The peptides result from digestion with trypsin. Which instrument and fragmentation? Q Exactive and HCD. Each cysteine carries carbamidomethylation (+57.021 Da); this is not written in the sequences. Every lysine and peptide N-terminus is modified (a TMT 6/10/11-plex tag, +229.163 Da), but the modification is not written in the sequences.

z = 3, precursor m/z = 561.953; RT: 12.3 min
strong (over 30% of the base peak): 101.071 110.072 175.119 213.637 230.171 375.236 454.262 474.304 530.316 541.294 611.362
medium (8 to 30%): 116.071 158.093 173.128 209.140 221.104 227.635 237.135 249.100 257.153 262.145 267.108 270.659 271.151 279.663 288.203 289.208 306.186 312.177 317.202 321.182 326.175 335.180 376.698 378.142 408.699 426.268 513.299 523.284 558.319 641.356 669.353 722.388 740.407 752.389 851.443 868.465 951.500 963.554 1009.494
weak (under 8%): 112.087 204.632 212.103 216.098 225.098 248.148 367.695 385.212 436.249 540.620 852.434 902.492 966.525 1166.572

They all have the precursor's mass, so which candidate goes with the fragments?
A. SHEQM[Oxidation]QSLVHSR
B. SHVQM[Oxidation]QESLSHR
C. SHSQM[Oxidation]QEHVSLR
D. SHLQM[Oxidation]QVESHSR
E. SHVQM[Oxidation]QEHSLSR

SHSQM[Oxidation]QEHVSLR, candidate C.

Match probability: 0.99
Annotation:
m/z 101.071: immonium Q
m/z 110.072: immonium H
m/z 112.087: immonium R-NH3
m/z 158.093: y_1-NH3
m/z 175.119: y_1
m/z 209.140: internal HV-CO
m/z 216.098: internal SQ
m/z 225.098: internal HS
m/z 227.635: b_2++
m/z 230.171: intact tag
m/z 237.135: internal HV
m/z 249.100: internal EH-H2O
m/z 262.145: b_3-H2O++
m/z 267.108: internal EH
m/z 271.151: b_3++
m/z 288.203: y_2
m/z 289.208: a_1
m/z 306.186: y_5++
m/z 317.202: b_1
m/z 326.175: b_4-H2O++
m/z 335.180: b_4++
m/z 375.236: y_3
m/z 408.699: b_5++
m/z 426.268: a_2
m/z 436.249: b_2-H2O
m/z 454.262: b_2
m/z 474.304: y_4
m/z 513.299: a_3
m/z 523.284: b_3-H2O
m/z 540.620: precursor-CH4SO+++
m/z 541.294: b_3
m/z 611.362: y_5
m/z 641.356: a_4
m/z 669.353: b_4
m/z 740.407: y_6
m/z 752.389: b_5-CH4SO
m/z 851.443: y_7-NH3
m/z 868.465: y_7
m/z 951.500: y_8-CH4SO
m/z 1009.494: b_7-CH4SO